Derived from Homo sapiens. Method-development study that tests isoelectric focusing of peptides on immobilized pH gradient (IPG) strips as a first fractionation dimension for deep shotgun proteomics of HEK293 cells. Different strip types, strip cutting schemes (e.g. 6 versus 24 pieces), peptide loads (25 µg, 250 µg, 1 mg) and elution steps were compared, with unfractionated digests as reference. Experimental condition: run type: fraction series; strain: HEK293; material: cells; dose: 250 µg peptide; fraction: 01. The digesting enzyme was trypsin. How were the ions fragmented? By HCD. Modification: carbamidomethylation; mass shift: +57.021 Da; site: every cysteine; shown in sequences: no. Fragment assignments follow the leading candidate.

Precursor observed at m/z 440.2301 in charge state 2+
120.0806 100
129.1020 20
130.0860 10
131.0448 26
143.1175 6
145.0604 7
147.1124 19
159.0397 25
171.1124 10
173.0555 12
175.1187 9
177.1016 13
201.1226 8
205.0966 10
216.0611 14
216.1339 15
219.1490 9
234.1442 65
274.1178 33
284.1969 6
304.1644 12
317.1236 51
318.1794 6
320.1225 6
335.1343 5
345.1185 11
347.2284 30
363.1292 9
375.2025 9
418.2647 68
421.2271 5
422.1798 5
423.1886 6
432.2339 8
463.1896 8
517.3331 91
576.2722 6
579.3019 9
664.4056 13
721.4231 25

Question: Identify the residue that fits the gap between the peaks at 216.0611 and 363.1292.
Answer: Gap: 147.0681 | Match: phenylalanine (F) | Residue mass: 147.0684

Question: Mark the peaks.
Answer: 147.11 (y1 +K) | 234.14 (y2 +S) | 347.23 (y3 +L) | 418.26 (y4 +A) | 517.33 (y5 +V) | 664.41 (y6 +F) | 721.42 (y7 +G) | 159.04 (b1 +[+43.0058]-D) | 216.06 (b2 +G) | 363.13 (b3 +F) | 129.10 (y1-18) | 130.09 (y1-17) | 216.13 (y2-18) | 201.12 (y4-17(2+)) | 345.12 (b3-18) | 131.04 (a1) | 335.13 (a3) | 143.12 (int. VA-28) | 171.11 (int. VA) | 177.10 (int. GF-28) | 205.10 (int. GF) | 284.20 (int. VAL) | 304.16 (int. GFV) | 318.18 (int. FVA) | 375.20 (int. GFVA) | 120.08 (immonium F)

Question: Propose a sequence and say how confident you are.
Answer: [+43.0058]-DGFVALSK
Reliability: confident

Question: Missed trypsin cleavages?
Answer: Zero.

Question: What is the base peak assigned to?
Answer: Ion immonium F is the peak at m/z 120.0806: the immonium ion of phenylalanine.

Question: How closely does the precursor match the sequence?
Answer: Referenced to the computed m/z of 440.2322, the error is -4.7 ppm.

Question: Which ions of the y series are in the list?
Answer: y1, y2, y3, y4, y5, y6 and y7.